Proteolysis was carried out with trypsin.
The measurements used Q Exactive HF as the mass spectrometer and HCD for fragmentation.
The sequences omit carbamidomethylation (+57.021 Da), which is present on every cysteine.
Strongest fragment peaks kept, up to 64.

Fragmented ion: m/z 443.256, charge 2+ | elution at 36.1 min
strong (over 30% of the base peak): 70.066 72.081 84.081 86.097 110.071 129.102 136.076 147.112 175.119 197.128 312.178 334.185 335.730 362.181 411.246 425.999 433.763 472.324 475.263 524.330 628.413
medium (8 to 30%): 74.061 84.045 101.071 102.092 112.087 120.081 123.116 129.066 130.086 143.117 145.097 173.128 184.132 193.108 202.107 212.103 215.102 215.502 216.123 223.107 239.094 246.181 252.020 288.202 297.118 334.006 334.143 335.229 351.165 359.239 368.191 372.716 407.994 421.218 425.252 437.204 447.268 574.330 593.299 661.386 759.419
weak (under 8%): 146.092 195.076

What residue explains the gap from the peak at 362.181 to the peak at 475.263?
The gap is 113.082, which matches leucine or isoleucine (L/I), residue mass 113.084.

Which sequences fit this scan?
(-17.03)-QHLLVHR (high, 85%)

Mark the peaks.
{"175.119": "y1", "362.181": "b3", "86.097": "Imm-L/I", "411.246": "y3", "110.071": "Imm-H", "524.330": "y4", "334.185": "a3", "72.081": "Imm-V", "312.178": "y2", "475.263": "b4", "84.045": "a1", "574.330": "b5", "101.071": "Imm-Q", "112.087": "Imm-R-NH3", "447.268": "a4"}